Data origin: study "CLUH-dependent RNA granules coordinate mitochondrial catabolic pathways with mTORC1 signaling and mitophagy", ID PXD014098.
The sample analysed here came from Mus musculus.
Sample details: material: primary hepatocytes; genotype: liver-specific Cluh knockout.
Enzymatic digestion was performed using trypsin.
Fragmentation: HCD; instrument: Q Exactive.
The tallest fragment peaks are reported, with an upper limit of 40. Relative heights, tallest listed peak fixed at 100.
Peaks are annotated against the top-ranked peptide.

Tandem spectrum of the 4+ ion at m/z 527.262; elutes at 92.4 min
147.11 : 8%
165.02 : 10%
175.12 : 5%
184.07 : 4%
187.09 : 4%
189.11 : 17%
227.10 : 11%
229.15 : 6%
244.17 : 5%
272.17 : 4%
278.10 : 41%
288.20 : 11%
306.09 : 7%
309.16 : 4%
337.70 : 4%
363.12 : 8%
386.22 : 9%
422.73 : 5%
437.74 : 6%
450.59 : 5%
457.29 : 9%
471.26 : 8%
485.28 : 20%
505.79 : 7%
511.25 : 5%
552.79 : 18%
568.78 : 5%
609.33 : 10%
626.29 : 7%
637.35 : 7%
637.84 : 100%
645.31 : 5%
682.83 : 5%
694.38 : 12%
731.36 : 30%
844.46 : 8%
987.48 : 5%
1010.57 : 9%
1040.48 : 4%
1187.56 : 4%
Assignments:
147.11 → y1 +K
568.78 → y8(2+)
626.29 → y9(2+) +D
682.83 → y10(2+) +L
731.36 → y11(2+) +P
386.22 → b3 +TRQ
485.28 → b4 +V
645.31 → b5 +C[+57.0215]
457.29 → a4
Match: TRQVC[+57.0215]PLDNREWEFQK, probable
Cleavages seen: 7 of 15 | Order taken from the database: T1-Q3, N9-Q15